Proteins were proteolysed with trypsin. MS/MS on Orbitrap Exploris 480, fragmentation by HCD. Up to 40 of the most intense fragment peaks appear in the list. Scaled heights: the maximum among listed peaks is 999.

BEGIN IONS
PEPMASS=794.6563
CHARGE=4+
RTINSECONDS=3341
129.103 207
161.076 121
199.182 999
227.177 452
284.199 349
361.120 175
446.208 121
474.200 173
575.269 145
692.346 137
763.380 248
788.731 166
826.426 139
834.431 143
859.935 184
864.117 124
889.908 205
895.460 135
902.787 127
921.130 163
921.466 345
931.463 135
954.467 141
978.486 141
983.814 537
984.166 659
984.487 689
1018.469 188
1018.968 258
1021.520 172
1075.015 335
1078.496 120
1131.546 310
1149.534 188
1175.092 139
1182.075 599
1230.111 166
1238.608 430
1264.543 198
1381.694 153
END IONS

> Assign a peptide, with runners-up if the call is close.
ILGMGDILTLIEKAQTDVDADEAAEMERK (0.99)

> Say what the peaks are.
ion	m/z
y5	692.35
y6	763.38
y7	834.43
y9	1078.50
y10	1149.53
y10++	575.27
y11	1264.54
y16++	889.91
y18++	1018.47
y19++	1075.02
y20++	1131.55
y21++	1182.08
y22++	1238.61
y25+++	921.13
y27+++	983.81
y28+++	1021.52
b2	227.18
b3	284.20
y1-H2O	129.10
y22-NH3++	1230.11
a2	199.18
int(GMGD)	361.12
y25+++ iso1	921.47
y18++ iso1	1018.97

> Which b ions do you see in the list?
b2 and b3.

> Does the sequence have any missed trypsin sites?
After K13 and R28; 2 in total.

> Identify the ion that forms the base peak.
Peak m/z 199.182 -> a2: the first 2 residues (IL), charge 1+, minus CO.